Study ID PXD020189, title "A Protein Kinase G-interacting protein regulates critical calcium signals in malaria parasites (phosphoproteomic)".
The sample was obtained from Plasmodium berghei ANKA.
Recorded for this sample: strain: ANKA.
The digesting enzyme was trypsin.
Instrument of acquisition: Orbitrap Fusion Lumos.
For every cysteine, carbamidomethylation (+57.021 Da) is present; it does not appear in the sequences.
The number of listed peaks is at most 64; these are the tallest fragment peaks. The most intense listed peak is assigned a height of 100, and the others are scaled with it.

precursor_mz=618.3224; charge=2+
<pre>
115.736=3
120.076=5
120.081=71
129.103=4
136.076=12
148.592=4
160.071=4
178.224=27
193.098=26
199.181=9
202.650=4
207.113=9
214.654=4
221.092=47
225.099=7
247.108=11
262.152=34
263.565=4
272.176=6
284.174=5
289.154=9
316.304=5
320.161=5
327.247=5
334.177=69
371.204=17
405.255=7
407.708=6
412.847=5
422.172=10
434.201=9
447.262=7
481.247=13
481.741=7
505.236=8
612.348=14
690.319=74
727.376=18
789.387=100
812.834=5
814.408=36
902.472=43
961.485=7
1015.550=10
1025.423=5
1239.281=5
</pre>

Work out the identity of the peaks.
Y immonium 136.08, a2 193.10, b2 221.09, y2 262.15, b3 334.18, y4 434.20, b4 447.26, y5 505.24, y7 690.32, y8 789.39, y9 902.47, y10 1015.55

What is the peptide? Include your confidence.
GYLIVANAGDSR
Conf.: 0.99

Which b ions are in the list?
b2, b3 and b4.

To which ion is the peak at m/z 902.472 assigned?
mz=902.472; ion=y9; description=the last 9 residues (IVANAGDSR), charge 1+